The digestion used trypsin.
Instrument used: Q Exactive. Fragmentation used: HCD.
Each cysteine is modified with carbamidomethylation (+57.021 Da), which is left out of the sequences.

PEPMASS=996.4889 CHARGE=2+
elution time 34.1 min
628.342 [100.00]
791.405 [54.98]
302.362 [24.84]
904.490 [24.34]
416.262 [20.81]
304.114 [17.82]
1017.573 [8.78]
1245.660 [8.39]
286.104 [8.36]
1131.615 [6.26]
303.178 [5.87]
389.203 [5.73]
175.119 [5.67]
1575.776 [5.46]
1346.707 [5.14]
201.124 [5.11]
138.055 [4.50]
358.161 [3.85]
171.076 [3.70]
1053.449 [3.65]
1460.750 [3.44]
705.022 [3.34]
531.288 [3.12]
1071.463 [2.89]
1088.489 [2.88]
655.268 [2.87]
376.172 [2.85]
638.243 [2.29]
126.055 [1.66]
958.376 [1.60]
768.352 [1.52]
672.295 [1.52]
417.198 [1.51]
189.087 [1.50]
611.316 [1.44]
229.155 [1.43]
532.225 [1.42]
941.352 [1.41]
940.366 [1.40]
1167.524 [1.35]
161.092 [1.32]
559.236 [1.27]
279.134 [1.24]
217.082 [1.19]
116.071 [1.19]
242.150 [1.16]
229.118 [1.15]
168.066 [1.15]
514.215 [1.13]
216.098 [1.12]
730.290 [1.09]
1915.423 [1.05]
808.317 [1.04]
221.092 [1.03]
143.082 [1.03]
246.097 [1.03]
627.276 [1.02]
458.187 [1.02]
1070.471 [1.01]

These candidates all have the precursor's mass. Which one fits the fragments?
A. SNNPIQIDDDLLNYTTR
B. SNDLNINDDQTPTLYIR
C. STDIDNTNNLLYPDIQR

C, sequence STDIDNTNNLLYPDIQR. The b and y ion matches total 1 for A, 2 for B and 18 for C.

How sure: almost certain
Fragment ions: 161.092 is a2; 171.076 is b2-H2O; 175.119 is y1; 189.087 is b2; 201.124 is int DI-CO; 216.098 is int NT; 217.082 is int TD; 229.118 is int DI; 242.150 is int IQ; 286.104 is b3-H2O; 303.178 is y2; 304.114 is b3; 389.203 is a4; 416.262 is y3; 417.198 is b4; 458.187 is int DIDN; 514.215 is b5-H2O; 531.288 is y4; 532.225 is b5; 611.316 is y5-NH3; 628.342 is y5; 730.290 is b7-NH3; 791.405 is y6; 904.490 is y7; 958.376 is b9-NH3; 1017.573 is y8; 1070.471 is b10-H2O; 1071.463 is b10-NH3; 1088.489 is b10; 1131.615 is y9; 1245.660 is y10; 1346.707 is y11; 1460.750 is y12; 1575.776 is y13